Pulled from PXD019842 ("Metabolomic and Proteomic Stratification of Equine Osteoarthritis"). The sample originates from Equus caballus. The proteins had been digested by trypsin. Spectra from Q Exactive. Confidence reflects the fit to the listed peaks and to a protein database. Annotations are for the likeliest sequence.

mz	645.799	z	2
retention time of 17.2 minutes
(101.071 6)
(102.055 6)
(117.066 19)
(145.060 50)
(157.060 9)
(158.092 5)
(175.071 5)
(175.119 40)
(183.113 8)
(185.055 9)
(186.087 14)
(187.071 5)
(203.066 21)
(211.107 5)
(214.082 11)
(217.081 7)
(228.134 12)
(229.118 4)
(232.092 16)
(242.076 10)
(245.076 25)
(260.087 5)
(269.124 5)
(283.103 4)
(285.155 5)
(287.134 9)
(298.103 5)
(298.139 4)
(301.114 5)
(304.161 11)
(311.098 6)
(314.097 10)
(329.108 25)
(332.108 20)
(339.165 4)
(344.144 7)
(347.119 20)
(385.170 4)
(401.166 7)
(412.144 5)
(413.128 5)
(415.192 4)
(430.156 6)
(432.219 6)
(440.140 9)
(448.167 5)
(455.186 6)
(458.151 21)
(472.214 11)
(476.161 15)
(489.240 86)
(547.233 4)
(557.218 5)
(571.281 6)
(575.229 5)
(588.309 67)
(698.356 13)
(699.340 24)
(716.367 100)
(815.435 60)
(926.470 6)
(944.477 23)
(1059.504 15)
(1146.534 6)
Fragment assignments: y_1 (175.119), y_2 (304.161), y_3 (432.219), y_4 (489.240), y_5 (588.309), y_6 (716.367), y_7 (815.435), y_8 (944.477), y_9 (1059.504), y_10 (1146.534), b_2 (145.060), b_3 (232.092), b_4 (347.119), b_5 (476.161), b_6 (575.229), y_1-NH3 (158.092), y_2-NH3 (287.134), y_3-NH3 (415.192), y_4-NH3 (472.214), y_5-NH3 (571.281), y_6-H2O (698.356), y_6-NH3 (699.340), y_8-H2O (926.470), b_3-H2O (214.082), b_4-H2O (329.108), b_5-H2O (458.151), b_6-H2O (557.218), a_2 (117.066), a_5 (448.167), a_6 (547.233), internal SD-CO (175.071), internal SD-H2O (185.055), internal GQ (186.087), internal SD (203.066), internal EV-H2O (211.107), internal DE-CO (217.081), internal VQ (228.134), internal EV (229.118), internal GSD-H2O (242.076), internal DE (245.076), internal GSD (260.087), internal QVG (285.155), internal SDE-H2O (314.097), internal SDE (332.108), internal DEV (344.144), immonium Q (101.071), immonium E (102.055)
Best candidate: SGSDEVQVGQER (0.99)
Modified residues: none; Share of listed intensity explained: 90%; Source protein: Complement C3 (C3, A0A9L0RG95); Position in protein: 1644-1655; Organism: Equus caballus; Precursor neutral mass: 1289.583 Da